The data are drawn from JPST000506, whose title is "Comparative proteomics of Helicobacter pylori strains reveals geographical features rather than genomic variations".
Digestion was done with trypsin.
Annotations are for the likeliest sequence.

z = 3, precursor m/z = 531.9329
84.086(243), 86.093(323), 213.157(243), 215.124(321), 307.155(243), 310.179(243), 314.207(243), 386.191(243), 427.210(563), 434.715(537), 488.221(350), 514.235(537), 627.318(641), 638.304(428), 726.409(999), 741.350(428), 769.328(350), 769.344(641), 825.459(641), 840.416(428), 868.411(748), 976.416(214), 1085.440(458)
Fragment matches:
  427.210 y3 +HDR
  514.235 y4 +S
  627.318 y5 +I
  825.459 y7 +VV
  638.304 b5
  769.344 b6 +M
  868.411 b7 +V
  434.715 b7++
  741.350 a6
  840.416 a7
Best candidate: (+57.02)-RHEGTMVVISHDR
Certainty: 0.40
Also possible: RH(+57.02)EGTMVVISHDR (0.25); RHE(+57.02)GTMVVISHDR (0.05)
The doubt is over which residue is modified.
Observed mass: 1592.777 Da